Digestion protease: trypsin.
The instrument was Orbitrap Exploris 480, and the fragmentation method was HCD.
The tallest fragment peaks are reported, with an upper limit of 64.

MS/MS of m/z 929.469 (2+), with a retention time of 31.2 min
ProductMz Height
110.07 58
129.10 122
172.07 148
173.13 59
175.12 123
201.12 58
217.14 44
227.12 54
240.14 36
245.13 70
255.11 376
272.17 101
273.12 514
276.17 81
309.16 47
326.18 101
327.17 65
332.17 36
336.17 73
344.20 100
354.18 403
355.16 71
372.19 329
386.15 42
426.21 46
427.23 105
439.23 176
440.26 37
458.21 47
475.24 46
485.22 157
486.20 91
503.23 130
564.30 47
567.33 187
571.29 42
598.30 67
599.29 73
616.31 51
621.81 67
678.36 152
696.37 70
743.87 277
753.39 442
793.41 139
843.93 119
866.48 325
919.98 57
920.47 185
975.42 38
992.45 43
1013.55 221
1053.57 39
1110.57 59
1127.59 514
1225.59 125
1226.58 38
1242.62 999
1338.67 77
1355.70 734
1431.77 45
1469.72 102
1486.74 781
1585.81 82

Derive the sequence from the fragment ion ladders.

Given a precursor m/z of 929.469 and a charge of 2+, the neutral mass equals 1856.923 Da.

Series: y; read from: C-terminus; start: water plus a proton (19.018):
y1 175.12: +156.10 = R
y2 276.17: +101.05 = T
y3 439.23: +163.06 = Y
y4 567.33: +128.10 = K
y5 696.37: +129.04 = E
y6 753.39: +57.02 = G
y7 866.48: +113.09 = L/I
y8 1013.55: +147.07 = F
y9 1127.59: +114.04 = N
y10 1242.62: +115.03 = D
y11 1355.70: +113.08 = L/I
y12 1486.74: +131.04 = M
y13 1585.81: +99.07 = V
From the last y ion up to MH+: 272.12 = a gap, left open

In the b series, reading runs from the N-terminus and begins at a proton (1.007):
b2 172.07: +171.06 = a gap consistent with G + N
b3 273.12: +101.05 = T
b4 372.19: +99.07 = V
b5 503.23: +131.04 = M
b6 616.31: +113.08 = L/I
b? 992.45: +376.14 = a gap, left open

Putting the steps together: [171.06 Da]TVMLDNFLGEKYTR. This is not a full sequence. Mass does not tell L from I, so L stands for either.

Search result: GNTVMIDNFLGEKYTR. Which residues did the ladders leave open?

GN weighs 171.064, for the gap of 171.06.
Calculated mass 1856.909 Da; observed 1856.923 Da.

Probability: 0.99
Labelled peaks:
m/z 172.07: b2
m/z 173.13: int(TV-28)
m/z 175.12: y1
m/z 201.12: int(TV)
m/z 245.13: a3
m/z 255.11: b3-18
m/z 273.12: b3
m/z 276.17: y2
m/z 332.17: int(TVM)
m/z 344.20: a4
m/z 354.18: b4-18
m/z 355.16: b4-17
m/z 372.19: b4
m/z 439.23: y3
m/z 475.24: a5
m/z 485.22: b5-18
m/z 486.20: b5-17
m/z 503.23: b5
m/z 564.30: y9(2+)
m/z 567.33: y4
m/z 598.30: b6-18
m/z 599.29: b6-17
m/z 616.31: b6
m/z 621.81: y10(2+)
m/z 678.36: y11(2+)
m/z 696.37: y5
m/z 743.87: y12(2+)
m/z 753.39: y6
m/z 793.41: y13(2+)
m/z 843.93: y14(2+)
m/z 866.48: y7
m/z 920.47: parent-18(2+)
m/z 975.42: b9-17
m/z 992.45: b9
m/z 1013.55: y8
m/z 1110.57: y9-17
m/z 1127.59: y9
m/z 1225.59: y10-17
m/z 1242.62: y10
m/z 1338.67: y11-17
m/z 1355.70: y11
m/z 1469.72: y12-17
m/z 1486.74: y12
m/z 1585.81: y13